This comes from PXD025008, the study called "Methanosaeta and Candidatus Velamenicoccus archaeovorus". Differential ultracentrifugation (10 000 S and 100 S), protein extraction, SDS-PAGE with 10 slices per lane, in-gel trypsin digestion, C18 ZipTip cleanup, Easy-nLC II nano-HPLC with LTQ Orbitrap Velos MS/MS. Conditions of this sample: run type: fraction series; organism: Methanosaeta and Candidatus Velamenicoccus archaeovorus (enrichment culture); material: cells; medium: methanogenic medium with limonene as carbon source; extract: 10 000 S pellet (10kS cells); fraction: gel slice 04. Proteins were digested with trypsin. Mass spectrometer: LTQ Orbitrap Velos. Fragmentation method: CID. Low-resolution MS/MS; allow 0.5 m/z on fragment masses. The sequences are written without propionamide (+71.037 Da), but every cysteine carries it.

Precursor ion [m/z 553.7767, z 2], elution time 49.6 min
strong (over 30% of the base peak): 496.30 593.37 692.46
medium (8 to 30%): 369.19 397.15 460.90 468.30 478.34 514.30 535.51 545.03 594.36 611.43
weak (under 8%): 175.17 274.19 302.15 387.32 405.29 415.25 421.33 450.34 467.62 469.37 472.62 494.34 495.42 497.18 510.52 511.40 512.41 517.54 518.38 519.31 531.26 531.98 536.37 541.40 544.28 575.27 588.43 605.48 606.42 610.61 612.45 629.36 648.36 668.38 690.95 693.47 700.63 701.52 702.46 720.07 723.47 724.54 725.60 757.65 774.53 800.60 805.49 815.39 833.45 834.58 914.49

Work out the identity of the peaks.
175.17: y1 +R
421.33: y3 +FV
478.34: y4 +G
593.37: y5 +D
692.46: y6 +V
805.49: y7 +L
460.90: y8++ +D
302.15: b3 +EGD
415.25: b4 +L
514.30: b5 +V
629.36: b6 +D
833.45: b8 +GF
575.27: y5-H2O
397.15: b4-H2O
496.30: b5-H2O
611.43: b6-H2O
668.38: b7-H2O
815.39: b8-H2O
914.49: b9-H2O
387.32: a4
545.03: prec-H2O++
497.18: b5-H2O 13C
594.36: y5 13C
612.45: b6-H2O 13C
693.47: y6 13C
834.58: b8 13C

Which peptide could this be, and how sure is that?
1. EGDLVDGFVR 0.99

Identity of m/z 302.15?
Peak m/z 302.15 -> b3: the first 3 residues (EGD), charge 1+.

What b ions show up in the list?
b3, b4, b5, b6 and b8.

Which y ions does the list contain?
y1, y3, y4, y5, y6, y7 and y8.